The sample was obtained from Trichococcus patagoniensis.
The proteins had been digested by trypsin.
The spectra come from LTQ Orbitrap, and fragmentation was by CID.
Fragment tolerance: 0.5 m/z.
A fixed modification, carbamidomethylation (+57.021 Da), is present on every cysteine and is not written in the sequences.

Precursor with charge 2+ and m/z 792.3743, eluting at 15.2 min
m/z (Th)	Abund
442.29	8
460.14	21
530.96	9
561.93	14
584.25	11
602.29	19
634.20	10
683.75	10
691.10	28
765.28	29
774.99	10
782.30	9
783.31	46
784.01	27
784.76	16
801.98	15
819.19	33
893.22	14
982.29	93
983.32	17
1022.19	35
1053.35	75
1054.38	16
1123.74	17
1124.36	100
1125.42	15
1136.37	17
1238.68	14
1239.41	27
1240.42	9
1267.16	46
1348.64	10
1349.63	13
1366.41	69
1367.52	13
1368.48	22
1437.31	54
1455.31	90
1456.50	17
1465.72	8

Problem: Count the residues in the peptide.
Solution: The peptide has 14 residues.

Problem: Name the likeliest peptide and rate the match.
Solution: KSEDAAYQENMVAK
Probability: 0.99

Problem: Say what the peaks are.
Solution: 460.14 (b4); 530.96 (b5); 561.93 (y5); 584.25 (b6-H2O); 602.29 (b6); 634.20 (b11++); 683.75 (b12++); 691.10 (y6); 765.28 (b7); 783.31 (precursor-H2O++); 784.01 (precursor-NH3++); 819.19 (y7); 893.22 (b8); 982.29 (y8); 983.32 (y8 isotope); 1022.19 (b9); 1053.35 (y9); 1054.38 (y9 isotope); 1124.36 (y10); 1125.42 (y10 isotope); 1136.37 (b10); 1239.41 (y11); 1240.42 (y11 isotope); 1267.16 (b11); 1366.41 (b12); 1367.52 (b12 isotope); 1368.48 (y12); 1437.31 (b13); 1455.31 (y13); 1456.50 (y13 isotope)